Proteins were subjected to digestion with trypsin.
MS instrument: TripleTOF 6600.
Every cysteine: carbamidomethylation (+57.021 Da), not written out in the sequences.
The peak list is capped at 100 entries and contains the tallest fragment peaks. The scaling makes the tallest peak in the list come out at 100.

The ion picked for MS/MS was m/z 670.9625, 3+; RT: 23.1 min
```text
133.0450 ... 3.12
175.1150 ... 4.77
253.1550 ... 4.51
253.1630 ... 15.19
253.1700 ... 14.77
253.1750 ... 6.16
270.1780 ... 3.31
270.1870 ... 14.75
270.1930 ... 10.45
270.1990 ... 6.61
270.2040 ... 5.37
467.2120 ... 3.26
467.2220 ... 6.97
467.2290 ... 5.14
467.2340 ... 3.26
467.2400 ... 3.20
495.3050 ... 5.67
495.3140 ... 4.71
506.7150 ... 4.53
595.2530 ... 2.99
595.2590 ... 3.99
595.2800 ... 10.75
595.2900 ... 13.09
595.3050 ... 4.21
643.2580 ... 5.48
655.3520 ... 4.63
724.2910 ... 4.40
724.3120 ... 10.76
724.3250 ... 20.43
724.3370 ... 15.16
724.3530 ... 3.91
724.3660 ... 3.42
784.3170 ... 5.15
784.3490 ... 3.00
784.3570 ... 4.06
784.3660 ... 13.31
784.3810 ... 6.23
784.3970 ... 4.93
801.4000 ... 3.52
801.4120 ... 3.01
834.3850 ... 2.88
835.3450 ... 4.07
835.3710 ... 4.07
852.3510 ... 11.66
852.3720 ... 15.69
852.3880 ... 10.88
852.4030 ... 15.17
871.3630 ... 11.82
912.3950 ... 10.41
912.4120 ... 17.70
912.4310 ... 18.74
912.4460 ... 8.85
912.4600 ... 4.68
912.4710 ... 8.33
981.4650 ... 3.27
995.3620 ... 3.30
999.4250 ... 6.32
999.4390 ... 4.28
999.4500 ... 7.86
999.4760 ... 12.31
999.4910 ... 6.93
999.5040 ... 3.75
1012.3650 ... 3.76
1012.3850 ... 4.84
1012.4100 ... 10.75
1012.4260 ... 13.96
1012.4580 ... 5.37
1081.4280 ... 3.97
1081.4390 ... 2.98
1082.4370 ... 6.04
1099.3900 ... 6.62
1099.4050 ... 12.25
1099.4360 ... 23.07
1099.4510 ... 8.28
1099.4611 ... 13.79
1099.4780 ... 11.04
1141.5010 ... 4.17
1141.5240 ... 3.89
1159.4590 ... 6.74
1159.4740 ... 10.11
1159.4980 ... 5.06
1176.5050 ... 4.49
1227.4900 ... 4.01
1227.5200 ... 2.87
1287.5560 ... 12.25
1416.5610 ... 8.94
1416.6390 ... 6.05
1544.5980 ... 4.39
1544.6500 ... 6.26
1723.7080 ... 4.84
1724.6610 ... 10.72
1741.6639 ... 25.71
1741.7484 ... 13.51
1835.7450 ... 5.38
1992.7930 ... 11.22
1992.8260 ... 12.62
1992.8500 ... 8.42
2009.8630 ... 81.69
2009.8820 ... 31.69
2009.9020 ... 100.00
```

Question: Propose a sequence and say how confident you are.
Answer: LRPQCEQSCQEQYER
Posterior probability: 99%

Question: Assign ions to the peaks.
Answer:
* 1741.6639 = y13
* 724.3250 = y5
* 912.4310 = b7
* 253.1630 = b2-NH3
* 999.4760 = b8
* 1287.5560 = b10
* 871.3630 = y13²⁺
* 852.3880 = y6
* 595.2800 = y4
* 1012.4100 = y7
* 1724.6610 = y13-NH3
* 270.1930 = b2
* 1099.4510 = y8
* 467.2220 = y3
* 1544.6500 = b12
* 784.3810 = b6
* 1082.4370 = y8-NH3
* 495.3050 = b4
* 1159.4980 = b9
* 1723.7080 = y13-H2O
* 506.7150 = y7²⁺
* 1141.5010 = b9-H2O
* 835.3710 = y6-NH3
* 981.4650 = b8-H2O
* 1081.4390 = y8-H2O
* 834.3850 = y6-H2O
* 1227.5200 = y9

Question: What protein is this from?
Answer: Vicilin GC72-A (LOC107928550, A0A1U8LQ34), residues 101 to 115; it is shared, with other genes numbering 1.

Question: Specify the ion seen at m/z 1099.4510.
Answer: The peak at m/z 1099.4510 is assigned to y8, which represents the last 8 residues (SCQEQYER), charge 1+.